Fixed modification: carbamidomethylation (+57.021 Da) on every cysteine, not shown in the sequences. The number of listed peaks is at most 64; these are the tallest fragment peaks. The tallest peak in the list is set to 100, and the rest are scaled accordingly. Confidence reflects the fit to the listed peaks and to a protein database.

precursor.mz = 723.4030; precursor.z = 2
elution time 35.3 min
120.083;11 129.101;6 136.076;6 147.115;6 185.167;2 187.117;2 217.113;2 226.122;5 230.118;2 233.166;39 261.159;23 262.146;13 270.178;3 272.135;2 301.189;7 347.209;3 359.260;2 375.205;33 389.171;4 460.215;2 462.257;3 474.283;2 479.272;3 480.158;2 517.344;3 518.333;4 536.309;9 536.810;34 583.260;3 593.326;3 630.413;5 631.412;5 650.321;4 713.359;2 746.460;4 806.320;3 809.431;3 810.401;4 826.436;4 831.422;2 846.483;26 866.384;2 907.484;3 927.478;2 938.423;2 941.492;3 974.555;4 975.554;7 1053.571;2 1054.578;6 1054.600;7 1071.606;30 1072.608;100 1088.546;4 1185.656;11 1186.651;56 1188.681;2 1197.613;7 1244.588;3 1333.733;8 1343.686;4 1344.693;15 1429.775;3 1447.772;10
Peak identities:
147.115	y1
359.260	y3
517.344	y5
630.413	y6
846.483	y8
974.555	y9
1071.606	y10
536.309	y10++
1185.656	y11
593.326	y11++
261.159	b2
375.205	b3
129.101	y1-H2O
479.272	y9-NH3++
1054.578	y10-NH3
233.166	a2
347.209	a3
120.083	imm F
Candidate: IFNPQTDLGTLVK (99%)
Modified residues: none; Theoretical neutral mass: 1444.7926 Da; Error: -0.8 ppm; Intensity explained: 38%; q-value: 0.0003; Measured neutral mass: 1444.791 Da; Order not fixed by the main ion series: I1-F2, T6-D7, G9-T10, L11-V12

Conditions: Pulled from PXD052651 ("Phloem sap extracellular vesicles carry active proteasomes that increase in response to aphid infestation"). The material is from Cucumis melo var. momordica. Experimental condition: material: phloem sap extracellular vesicles. Protease used: trypsin. The instrument used was TripleTOF 5600.